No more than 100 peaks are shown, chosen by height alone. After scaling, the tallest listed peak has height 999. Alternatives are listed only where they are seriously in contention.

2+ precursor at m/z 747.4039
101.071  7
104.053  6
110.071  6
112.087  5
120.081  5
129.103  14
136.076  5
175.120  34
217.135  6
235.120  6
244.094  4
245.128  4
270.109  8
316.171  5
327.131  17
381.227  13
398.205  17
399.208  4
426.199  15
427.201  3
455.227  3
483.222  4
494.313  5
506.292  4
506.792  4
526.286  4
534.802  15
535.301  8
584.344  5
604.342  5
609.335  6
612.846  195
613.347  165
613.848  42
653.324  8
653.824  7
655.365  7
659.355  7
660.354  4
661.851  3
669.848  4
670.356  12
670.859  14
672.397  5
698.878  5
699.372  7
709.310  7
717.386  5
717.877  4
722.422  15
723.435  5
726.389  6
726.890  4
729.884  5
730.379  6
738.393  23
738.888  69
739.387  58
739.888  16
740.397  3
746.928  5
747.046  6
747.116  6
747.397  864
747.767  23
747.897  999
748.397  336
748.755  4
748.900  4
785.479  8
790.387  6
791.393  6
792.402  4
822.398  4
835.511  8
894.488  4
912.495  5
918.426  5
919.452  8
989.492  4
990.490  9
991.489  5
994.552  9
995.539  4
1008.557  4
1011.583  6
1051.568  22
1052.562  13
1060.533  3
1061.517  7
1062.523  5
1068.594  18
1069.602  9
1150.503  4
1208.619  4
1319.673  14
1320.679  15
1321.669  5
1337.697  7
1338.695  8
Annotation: 175.120 y1, 672.397 y6, 785.479 y7, 1011.583 y9, 506.292 y9(2+), 1068.594 y10, 534.802 y10(2+), 584.344 y11(2+), 612.846 y12(2+), 670.356 y13(2+), 698.878 y14(2+), 270.109 b3, 327.131 b4, 426.199 b5, 483.222 b6, 709.310 b8, 822.398 b9, 1319.673 b14, 655.365 y6-NH3, 994.552 y9-NH3, 1051.568 y10-NH3, 526.286 y10-NH3(2+), 604.342 y12-NH3(2+), 661.851 y13-NH3(2+), 398.205 a5, 455.227 a6, 738.393 parent-H2O(2+), 738.888 parent-NH3(2+), 747.397 parent(2+), 101.071 imm. Q, 112.087 imm. R-NH3, 399.208 a5 isotope, 427.201 b5 isotope, 506.792 y9(2+) isotope, 535.301 y10(2+) isotope, 613.347 y12(2+) isotope, 613.848 y12(2+) 2nd isotope, 670.859 y13(2+) isotope, 739.387 parent-NH3(2+) isotope, 739.888 parent-NH3(2+) 2nd isotope, 747.897 parent(2+) isotope, 748.397 parent(2+) 2nd isotope, 748.900 parent(2+) 3rd isotope, 1052.562 y10-NH3 isotope, 1069.602 y10 isotope, 1320.679 b14 isotope
Candidate peptides:
- PGDGVGPEIAQAARR [90%]
PTMs: none; Formula: C62H104N22O21; Theoretical neutral mass: 1492.7746 Da; Precursor error: +12.4 ppm; Share of listed intensity explained: 90%; Bond coverage: 9 of 14; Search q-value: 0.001; Protein match: Isocitrate dehydrogenase (NAD+) (SAMN02745219_02406, A0A1M6ISS6); Protein positions: 9-23; Order taken from the database: P7-E8, A10-R14

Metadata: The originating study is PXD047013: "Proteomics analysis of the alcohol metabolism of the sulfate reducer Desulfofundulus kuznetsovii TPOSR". The sample originates from Desulfofundulus sp. TPOSR. Experimental condition: strain: TPOSR (DSM 110707); genome: GCF_011393055.1; material: cells; treatment: lactate (20 mM) as electron donor; time: mid-exponential phase. Protease used: trypsin. Mass spectrometer Orbitrap Exploris 480, fragmentation HCD.